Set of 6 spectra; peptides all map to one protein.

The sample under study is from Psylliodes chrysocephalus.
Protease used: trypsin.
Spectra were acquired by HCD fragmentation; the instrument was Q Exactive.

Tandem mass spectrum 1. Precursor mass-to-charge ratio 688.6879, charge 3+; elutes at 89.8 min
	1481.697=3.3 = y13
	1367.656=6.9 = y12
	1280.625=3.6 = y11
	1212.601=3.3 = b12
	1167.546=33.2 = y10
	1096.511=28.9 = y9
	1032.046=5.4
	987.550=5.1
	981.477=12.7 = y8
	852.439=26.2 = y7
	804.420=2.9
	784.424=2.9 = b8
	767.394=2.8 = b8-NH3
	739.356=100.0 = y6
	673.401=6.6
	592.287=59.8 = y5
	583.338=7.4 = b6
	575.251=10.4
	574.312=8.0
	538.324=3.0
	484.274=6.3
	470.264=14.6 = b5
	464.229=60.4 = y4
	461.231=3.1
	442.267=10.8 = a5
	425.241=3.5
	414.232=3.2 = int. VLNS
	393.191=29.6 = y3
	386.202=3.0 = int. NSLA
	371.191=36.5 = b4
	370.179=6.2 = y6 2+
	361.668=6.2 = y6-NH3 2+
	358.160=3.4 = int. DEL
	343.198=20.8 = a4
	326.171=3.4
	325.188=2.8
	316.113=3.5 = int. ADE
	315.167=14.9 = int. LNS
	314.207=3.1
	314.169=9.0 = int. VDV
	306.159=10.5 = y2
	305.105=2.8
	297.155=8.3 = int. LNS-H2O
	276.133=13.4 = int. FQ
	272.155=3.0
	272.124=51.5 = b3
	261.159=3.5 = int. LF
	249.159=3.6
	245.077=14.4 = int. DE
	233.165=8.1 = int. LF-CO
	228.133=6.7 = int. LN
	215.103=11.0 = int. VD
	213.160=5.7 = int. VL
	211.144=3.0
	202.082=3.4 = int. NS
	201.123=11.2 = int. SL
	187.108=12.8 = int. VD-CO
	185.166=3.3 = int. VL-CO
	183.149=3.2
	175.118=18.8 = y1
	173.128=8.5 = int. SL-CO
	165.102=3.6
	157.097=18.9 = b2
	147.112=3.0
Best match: GVDVVLNSLADELFQASMR (99%)

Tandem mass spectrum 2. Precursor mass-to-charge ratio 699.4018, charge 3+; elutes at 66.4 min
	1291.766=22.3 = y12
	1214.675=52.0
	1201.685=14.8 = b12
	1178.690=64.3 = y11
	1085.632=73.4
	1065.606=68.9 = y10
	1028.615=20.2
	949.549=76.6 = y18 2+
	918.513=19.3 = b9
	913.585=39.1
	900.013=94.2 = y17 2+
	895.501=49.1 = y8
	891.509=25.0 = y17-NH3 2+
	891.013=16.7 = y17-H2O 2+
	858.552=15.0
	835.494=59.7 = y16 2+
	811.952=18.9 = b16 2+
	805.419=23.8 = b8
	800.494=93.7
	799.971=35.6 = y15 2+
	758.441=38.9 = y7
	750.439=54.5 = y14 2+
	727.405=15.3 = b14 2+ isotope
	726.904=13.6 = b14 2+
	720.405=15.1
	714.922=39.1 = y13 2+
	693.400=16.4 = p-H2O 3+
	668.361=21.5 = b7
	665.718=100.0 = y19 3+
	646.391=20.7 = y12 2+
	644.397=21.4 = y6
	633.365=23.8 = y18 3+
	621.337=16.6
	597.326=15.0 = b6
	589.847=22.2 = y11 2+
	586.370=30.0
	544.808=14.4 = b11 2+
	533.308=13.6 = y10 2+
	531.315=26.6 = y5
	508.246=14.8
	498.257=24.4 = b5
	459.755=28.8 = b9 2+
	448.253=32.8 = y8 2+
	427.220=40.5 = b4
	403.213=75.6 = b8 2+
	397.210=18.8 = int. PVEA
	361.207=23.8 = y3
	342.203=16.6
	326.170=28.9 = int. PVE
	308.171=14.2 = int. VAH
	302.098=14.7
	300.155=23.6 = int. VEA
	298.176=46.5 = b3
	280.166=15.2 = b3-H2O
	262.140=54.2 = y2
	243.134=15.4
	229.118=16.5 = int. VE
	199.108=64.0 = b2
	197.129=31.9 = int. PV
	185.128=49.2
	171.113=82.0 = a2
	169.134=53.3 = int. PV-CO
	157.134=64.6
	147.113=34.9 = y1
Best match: TPVEAVAHILGIHNLGLVDK (98%)
Further peaks fit a co-eluting peptide: ALEGDLTLNAILR (2+), giving b2 185.128, y5 586.370, y7 800.494, y8 913.585, y9 1028.615, y10 1085.632, y11 1214.675

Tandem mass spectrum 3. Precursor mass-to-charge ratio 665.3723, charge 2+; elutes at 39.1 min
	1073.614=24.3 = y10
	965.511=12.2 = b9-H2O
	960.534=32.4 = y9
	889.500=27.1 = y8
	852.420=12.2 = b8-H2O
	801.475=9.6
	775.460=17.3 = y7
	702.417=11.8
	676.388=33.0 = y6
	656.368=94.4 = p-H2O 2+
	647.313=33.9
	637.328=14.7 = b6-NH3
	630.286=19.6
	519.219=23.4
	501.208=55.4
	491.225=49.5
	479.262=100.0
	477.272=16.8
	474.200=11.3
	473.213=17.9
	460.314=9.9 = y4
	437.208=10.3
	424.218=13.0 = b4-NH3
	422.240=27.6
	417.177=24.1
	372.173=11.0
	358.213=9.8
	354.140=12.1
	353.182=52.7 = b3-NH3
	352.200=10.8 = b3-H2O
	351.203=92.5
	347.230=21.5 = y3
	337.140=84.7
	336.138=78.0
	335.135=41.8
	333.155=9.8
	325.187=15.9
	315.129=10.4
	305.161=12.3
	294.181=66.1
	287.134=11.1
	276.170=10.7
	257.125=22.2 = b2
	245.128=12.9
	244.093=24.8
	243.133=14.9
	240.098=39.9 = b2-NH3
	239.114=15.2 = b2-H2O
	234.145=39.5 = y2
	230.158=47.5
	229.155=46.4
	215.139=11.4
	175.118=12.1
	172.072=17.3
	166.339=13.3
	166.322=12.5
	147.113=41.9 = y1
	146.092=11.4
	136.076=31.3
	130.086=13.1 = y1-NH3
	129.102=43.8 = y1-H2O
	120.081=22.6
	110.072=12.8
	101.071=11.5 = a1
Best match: QQLANVSEIISK (99%)

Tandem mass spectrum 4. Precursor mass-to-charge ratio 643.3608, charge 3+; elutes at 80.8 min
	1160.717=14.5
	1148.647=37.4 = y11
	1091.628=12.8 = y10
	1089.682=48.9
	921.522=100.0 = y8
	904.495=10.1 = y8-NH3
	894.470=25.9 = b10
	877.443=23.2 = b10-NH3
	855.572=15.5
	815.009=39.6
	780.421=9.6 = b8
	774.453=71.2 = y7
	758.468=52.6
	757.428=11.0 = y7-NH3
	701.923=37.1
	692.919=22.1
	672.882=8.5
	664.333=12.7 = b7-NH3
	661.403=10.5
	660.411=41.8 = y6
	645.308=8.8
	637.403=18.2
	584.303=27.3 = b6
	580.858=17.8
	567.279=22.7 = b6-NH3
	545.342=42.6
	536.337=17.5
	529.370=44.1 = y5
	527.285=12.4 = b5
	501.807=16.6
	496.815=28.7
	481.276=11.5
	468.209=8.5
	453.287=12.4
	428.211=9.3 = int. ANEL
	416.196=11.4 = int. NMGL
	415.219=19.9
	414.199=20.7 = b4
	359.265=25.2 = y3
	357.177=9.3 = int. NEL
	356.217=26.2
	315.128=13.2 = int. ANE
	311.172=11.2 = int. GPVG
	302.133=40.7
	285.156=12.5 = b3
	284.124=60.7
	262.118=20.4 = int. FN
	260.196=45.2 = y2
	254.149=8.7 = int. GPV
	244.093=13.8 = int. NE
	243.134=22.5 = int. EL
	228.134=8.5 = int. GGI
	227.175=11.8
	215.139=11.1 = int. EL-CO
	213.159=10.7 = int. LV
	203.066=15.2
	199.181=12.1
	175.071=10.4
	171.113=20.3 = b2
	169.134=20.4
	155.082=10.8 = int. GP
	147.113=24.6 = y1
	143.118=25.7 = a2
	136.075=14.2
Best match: VANELGPVGGIFNMGLVLK (99%)

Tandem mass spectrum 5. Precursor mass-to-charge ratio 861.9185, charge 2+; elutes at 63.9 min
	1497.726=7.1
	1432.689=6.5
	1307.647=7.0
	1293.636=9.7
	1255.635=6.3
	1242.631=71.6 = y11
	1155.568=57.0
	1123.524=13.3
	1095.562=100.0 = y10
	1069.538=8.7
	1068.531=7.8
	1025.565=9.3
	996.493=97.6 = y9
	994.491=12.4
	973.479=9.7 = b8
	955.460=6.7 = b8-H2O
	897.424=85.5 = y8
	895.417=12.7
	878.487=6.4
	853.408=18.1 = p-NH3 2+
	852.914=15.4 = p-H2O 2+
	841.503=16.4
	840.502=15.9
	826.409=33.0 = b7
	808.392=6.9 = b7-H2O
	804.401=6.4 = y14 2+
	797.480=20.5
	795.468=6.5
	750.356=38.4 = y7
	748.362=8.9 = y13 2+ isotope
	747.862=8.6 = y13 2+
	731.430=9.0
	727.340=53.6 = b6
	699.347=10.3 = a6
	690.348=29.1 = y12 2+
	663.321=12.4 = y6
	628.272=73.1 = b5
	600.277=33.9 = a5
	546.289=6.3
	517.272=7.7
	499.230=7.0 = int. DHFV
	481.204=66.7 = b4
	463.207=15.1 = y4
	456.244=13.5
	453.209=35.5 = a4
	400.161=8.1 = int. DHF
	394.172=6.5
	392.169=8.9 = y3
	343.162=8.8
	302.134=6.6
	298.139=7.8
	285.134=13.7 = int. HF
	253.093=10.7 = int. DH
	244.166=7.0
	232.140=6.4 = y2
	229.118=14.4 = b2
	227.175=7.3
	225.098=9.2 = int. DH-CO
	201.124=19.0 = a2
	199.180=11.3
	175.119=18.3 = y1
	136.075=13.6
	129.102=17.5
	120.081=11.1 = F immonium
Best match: DLDHFVVFSSIAC[Carbamidomethyl]GR (99%)

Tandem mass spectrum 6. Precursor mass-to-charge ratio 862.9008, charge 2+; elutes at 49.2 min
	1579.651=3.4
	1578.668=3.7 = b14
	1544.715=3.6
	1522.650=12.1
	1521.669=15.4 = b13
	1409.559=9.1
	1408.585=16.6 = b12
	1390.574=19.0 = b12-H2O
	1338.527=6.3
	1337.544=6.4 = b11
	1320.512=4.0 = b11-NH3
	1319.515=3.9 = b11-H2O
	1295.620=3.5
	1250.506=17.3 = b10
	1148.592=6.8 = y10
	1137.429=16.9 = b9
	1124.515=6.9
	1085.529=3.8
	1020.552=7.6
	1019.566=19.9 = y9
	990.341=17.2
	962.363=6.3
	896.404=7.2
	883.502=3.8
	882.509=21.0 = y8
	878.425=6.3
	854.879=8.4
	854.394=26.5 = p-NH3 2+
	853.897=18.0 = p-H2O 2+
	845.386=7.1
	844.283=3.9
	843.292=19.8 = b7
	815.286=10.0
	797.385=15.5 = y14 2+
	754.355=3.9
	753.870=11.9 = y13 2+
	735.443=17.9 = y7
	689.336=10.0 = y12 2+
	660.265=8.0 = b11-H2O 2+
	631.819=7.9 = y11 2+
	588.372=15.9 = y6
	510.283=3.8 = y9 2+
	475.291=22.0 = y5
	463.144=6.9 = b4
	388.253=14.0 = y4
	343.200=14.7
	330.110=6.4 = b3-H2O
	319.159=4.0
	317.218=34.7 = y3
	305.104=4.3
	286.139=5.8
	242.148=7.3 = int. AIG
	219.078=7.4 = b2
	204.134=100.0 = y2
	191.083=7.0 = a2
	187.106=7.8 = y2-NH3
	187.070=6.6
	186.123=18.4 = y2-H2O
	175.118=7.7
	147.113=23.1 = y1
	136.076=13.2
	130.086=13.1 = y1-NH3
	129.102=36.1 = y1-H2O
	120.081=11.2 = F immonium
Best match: MSEDNEHFFLSAIGK (99%)

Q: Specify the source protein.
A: Fatty acid synthase (PSYICH_LOCUS3221, A0A9P0G9W7).